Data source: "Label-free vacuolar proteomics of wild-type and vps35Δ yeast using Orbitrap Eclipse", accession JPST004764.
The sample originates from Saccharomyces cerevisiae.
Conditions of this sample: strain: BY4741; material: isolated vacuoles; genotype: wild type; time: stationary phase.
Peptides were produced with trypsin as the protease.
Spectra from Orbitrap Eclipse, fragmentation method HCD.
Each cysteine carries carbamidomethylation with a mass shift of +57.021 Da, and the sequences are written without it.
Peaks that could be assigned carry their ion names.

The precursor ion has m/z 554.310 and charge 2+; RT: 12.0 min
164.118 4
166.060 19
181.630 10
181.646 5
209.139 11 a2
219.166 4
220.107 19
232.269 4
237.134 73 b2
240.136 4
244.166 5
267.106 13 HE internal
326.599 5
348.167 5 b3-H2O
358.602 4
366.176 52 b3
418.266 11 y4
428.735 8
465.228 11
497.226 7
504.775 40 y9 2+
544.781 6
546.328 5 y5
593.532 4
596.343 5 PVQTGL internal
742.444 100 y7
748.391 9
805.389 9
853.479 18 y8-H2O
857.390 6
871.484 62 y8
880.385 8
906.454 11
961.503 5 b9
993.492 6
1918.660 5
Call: VHEPVQTGLK
Confidence: very strong
Modified residues: none
Monoisotopic mass: 1106.6084 Da
Share of listed intensity explained: 70%
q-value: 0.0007
Protein match: ATP synthase subunit alpha, mitochondrial (ATP1, P07251)
Protein's organism: Saccharomyces cerevisiae